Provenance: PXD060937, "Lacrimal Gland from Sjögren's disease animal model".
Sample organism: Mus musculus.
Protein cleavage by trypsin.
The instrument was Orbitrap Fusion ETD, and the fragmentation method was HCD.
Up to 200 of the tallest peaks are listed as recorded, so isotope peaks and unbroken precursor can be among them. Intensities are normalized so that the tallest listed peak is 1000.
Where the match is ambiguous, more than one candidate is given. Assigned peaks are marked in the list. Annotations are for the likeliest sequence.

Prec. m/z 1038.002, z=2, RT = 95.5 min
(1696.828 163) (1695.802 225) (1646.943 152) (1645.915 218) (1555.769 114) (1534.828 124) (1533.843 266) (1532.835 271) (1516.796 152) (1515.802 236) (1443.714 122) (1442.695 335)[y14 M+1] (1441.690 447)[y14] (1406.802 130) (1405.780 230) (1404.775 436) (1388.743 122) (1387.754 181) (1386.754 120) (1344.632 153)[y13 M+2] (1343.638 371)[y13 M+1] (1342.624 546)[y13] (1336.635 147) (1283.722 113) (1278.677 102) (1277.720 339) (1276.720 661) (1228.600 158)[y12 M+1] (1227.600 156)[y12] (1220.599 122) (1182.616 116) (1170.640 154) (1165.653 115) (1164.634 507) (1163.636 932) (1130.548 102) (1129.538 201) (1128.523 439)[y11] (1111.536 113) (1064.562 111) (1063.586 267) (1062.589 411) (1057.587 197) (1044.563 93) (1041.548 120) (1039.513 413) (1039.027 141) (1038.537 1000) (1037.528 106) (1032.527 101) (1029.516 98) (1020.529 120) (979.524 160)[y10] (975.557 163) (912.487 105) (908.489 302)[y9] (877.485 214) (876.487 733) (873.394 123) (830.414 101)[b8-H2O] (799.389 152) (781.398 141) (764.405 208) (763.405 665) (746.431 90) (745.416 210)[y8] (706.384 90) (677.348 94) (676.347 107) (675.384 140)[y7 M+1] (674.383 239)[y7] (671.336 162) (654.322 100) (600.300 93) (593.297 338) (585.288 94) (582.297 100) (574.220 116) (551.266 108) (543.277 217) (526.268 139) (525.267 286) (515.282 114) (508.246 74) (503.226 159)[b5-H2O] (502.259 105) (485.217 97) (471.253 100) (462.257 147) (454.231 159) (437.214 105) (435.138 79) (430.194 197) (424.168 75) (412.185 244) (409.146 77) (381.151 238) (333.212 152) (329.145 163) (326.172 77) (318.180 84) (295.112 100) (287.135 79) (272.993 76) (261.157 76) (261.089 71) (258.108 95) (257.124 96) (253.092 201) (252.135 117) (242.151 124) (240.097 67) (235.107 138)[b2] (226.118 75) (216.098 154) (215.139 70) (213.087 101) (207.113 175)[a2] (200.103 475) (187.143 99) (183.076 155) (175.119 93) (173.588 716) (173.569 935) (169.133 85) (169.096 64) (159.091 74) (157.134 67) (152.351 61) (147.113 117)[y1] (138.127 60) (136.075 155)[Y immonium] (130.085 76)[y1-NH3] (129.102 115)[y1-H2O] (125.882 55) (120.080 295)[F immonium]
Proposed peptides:
* SFANTLVDVC[Methylthio]AYAGSGNVLK	0.99
Molecular formula: C90H143N23O29S2; Calculated mass: 2073.9863 Da; Cleavages seen: 10 of 19; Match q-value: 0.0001; Protein match: 26S proteasome non-ATPase regulatory subunit 2 (Psmd2, Q8VDM4); Organism: Mus musculus; Neutral mass: 2073.989 Da; Order taken from the database: S1-F2, A3-L6, G14-L19
Likely interfering peptide: AQETLQQLTSVLGLMESVK, charge 2, m/z 1038.06; its peaks: b2 = 200.103 | b3 = 329.145 | y3 = 333.212 | b4 = 430.194 | y4 = 462.257 | b5 = 543.277 | y5 = 593.297 | b6 = 671.336 | y6 = 706.384 | y7 = 763.405 | y8 = 876.487 | b8 = 912.487 | y9 = 975.557 | y10 = 1062.589 | y11 = 1163.636 | y12 = 1276.720 | y13 = 1404.775 | y14 = 1532.835 | y15 = 1645.915